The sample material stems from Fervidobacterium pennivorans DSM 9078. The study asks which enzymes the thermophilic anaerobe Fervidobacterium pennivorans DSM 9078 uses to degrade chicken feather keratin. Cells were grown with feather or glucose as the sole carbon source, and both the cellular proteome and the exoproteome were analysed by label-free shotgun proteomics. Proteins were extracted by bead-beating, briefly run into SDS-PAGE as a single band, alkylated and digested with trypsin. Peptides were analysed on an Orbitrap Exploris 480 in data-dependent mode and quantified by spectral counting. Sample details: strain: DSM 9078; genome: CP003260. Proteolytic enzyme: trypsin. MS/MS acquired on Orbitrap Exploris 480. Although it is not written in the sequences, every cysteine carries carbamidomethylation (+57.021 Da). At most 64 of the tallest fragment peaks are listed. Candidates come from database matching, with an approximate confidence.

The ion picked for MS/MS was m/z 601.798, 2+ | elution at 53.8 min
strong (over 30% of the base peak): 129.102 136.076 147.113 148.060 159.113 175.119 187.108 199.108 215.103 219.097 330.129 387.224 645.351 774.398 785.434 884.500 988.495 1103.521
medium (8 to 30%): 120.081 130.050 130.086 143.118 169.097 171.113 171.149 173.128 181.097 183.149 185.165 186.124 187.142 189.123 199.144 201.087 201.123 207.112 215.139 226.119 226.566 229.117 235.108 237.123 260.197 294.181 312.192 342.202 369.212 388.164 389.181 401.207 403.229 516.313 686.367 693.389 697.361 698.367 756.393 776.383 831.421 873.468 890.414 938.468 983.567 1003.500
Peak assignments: 175.119 [y1]; 403.229 [y3]; 516.313 [y4]; 645.351 [y5]; 774.398 [y6]; 873.468 [y7]; 988.495 [y8]; 1103.521 [y9]; 215.103 [b2]; 330.129 [b3]; 756.393 [y6-H2O]; 187.108 [a2]; 342.202 [internal-EIV]
Proposed sequence: VDDVEEIVER
Probability correct: 0.99
PTMs: none
Chemical formula: C50H83N13O21
Calculated monoisotopic mass: 1201.5826 Da
Matched intensity: 33%
Protein match: NADH:ubiquinone oxidoreductase, NADH-binding (51 kD) subunit (Ferpe_0861, H9UBT2)
Position in protein: 109-118
Observed mass: 1201.581 Da